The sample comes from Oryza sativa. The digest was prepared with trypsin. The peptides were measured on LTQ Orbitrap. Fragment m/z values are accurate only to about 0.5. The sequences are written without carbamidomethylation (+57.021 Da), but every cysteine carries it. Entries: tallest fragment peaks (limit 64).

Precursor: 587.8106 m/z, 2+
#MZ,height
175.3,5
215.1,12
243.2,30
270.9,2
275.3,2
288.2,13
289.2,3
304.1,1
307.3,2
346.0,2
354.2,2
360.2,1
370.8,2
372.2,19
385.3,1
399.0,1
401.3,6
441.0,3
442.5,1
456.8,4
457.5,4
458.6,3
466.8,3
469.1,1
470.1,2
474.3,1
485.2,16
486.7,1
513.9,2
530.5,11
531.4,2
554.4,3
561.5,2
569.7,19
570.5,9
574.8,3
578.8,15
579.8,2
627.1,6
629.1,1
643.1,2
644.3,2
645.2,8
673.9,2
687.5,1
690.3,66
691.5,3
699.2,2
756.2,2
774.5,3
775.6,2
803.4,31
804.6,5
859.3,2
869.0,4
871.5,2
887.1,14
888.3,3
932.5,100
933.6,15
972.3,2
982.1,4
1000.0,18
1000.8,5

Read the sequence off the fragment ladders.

The neutral mass is 1173.607 Da for the 2+ precursor at m/z 587.8106.

Starting from water plus a proton (19.018), the y series reads from the C-terminus:
y1 175.3: +156.3 = R
y2 288.2: +112.9 = L/I
y3 401.3: +113.1 = L/I
y4 530.5: +129.2 = E
y5 690.3: +159.8 = C(+57.02)
y6 803.4: +113.1 = L/I
y7 932.5: +129.1 = E
From the last y ion up to MH+: 242.1 = a gap that fits E + L/I, or K/Q + N (order open)

b ladder as read from the N-terminus, with a proton (1.007) as the base:
b2 243.2: +242.2 = a gap that fits E + L/I, or K/Q + N (order open)
b3 372.2: +129.0 = E
b4 485.2: +113.0 = L/I
b5 645.2: +160.0 = C(+57.02)
b6 774.5: +129.3 = E
Last b ion to MH+ minus water: 382.1 = residues not identified by this step

From these steps alone: (242.2 Da)ELCELLR. L stands for leucine or isoleucine, which have the same mass.

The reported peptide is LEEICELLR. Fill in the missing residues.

LE accounts for the 242.2 gap (calc. 242.127).
Its calculated mass is 1173.606 Da, and the precursor gives 1173.607.

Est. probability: 99%
Interpreted peaks:
175.3 → y1
288.2 → y2
401.3 → y3
530.5 → y4
690.3 → y5
803.4 → y6
932.5 → y7
466.8 → y7++
243.2 → b2
372.2 → b3
485.2 → b4
645.2 → b5
774.5 → b6
215.1 → a2
578.8 → precursor-H2O++
775.6 → b6 iso1
804.6 → y6 iso1
933.6 → y7 iso1